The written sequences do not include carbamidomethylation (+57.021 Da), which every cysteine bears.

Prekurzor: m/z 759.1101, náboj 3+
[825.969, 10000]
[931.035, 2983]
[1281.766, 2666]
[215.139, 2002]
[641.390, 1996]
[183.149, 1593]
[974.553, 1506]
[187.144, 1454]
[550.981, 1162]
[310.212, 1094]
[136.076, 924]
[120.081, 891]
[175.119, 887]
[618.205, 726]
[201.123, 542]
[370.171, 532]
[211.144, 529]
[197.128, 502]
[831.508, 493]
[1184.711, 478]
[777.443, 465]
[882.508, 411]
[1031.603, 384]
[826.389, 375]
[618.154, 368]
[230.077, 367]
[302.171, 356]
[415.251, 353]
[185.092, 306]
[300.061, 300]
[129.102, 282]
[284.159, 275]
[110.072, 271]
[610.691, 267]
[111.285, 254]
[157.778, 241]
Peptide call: LTLSPLPGSQPPQKPLSLVFR (prob. 0.99)
Chemical formula: C106H175N27O28; Precursor error: -0.7 ppm; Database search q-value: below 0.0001; Neutral mass: 2274.308 Da; Stretches of unproven order: L1-T2, G8-Q10, P12-K14, P15-F20
Fragment matches: [(120.081, "imm F"), (175.119, "y1+"), (183.149, "int. PL-CO"), (185.092, "int. SP"), (187.144, "a2+"), (197.128, "b2-H2O+"), (201.123, "int. LS"), (211.144, "int. PL"), (215.139, "b2+"), (284.159, "int. TLS-H2O"), (302.171, "int. TLS"), (310.212, "b3-H2O+"), (370.171, "int. PGSQ"), (415.251, "b4+"), (641.390, "y11++"), (777.443, "y14++"), (825.969, "y15++"), (831.508, "y7+"), (882.508, "y16++"), (931.035, "y17++"), (974.553, "y18++"), (1184.711, "y10+"), (1281.766, "y11+")]

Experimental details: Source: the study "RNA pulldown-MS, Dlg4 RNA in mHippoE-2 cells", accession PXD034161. The sample derives from Mus musculus. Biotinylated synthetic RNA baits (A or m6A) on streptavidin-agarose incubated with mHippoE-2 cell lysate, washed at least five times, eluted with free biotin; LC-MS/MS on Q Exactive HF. Sample conditions: strain: mHippoE-2; material: hippocampal cell line lysate; extract: RNA pulldown, streptavidin-agarose, biotin elution. The protein sample was treated with trypsin for digestion. Measured on Q Exactive HF.